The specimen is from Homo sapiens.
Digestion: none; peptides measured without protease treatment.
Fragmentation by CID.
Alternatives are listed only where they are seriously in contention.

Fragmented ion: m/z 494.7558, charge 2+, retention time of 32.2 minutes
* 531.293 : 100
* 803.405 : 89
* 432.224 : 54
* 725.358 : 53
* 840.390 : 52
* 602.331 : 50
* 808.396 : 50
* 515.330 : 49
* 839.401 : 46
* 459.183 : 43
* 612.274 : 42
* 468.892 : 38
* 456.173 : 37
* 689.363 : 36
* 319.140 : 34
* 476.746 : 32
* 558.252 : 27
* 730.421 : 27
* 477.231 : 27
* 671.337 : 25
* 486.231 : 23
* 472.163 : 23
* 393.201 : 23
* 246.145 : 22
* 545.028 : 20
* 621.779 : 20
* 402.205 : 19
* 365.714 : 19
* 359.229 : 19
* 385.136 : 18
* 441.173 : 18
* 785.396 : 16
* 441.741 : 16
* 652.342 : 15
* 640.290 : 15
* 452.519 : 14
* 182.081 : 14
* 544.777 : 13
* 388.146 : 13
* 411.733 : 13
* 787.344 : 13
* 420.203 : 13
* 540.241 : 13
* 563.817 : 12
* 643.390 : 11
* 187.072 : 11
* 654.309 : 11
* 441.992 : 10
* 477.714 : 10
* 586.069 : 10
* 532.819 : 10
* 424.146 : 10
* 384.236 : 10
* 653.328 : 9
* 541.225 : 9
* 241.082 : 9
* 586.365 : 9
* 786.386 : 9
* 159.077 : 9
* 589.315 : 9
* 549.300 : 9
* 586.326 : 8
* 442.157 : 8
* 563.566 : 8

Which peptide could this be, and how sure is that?
EESGARINI (prob. 0.99)

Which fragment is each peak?
246.15  y2
359.23  y3
515.33  y4
586.37  y5
643.39  y6
730.42  y7
365.71  y7^2+
241.08  b2-H2O
385.14  b4-H2O
456.17  b5-H2O
612.27  b6-H2O
725.36  b7-H2O
839.40  b8-H2O
840.39  b8-NH3
420.20  b8-H2O^2+
384.24  int(RIN)
Likely also present: GENSAVLHY, charge 2, m/z 495.24; its peaks: y1 182.08, b2 187.07, y2 319.14, b4 388.15, y3 432.22, b5 459.18, y4 531.29, b6 558.25, y5 602.33, b7 671.34, y6 689.36, y7 803.41, b8 808.40